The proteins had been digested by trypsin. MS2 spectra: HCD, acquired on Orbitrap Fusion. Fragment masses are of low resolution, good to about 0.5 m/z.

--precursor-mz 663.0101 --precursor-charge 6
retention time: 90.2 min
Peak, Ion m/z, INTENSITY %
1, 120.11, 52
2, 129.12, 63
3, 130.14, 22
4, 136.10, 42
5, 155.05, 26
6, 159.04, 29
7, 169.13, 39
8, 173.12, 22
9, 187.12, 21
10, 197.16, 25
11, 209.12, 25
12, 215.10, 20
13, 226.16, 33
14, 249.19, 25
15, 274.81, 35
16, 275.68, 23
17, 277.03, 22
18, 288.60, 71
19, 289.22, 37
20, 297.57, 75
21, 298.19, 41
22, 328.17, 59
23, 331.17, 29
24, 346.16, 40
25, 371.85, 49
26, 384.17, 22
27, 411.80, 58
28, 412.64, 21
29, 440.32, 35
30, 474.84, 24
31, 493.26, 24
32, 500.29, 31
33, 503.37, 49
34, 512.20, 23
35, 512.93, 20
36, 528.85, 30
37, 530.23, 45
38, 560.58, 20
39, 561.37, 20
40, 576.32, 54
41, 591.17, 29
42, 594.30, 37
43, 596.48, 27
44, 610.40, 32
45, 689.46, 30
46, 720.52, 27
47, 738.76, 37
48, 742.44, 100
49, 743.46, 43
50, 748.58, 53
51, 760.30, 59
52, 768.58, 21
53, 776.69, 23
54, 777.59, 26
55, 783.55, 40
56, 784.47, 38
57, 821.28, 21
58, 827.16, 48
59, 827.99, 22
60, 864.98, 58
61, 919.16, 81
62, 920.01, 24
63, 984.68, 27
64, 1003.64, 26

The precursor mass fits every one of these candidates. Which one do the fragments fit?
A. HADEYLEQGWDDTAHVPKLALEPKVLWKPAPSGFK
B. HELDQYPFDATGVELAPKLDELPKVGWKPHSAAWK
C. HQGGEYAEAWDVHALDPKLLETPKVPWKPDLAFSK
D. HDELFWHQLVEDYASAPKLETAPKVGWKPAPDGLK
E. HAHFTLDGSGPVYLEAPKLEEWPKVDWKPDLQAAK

Result: E, HAHFTLDGSGPVYLEAPKLEEWPKVDWKPDLQAAK. Matched b and y ions by option: 3 for A, 3 for B, 8 for C, 7 for D and 25 for E.

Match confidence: 99%
Fragment ions: y7 742.44, y23 3+ 919.16, b5 2+ 297.57, y1-H2O 129.12, y19 3+ 760.30, b7 2+ 411.80, b14 2+ or y13 2+ 748.58, immonium F 120.11, y7 2+ 371.85, y21 3+ or b22 3+ 827.16, y5 530.23, y7 13C 743.46, immonium Y 136.10, b3 346.16, y3 289.22, b5 594.30, b8 2+ 440.32, b12 2+ 610.40, immonium W 159.04, b2 209.12, b4 493.26, b10 2+ or y5-H2O 512.20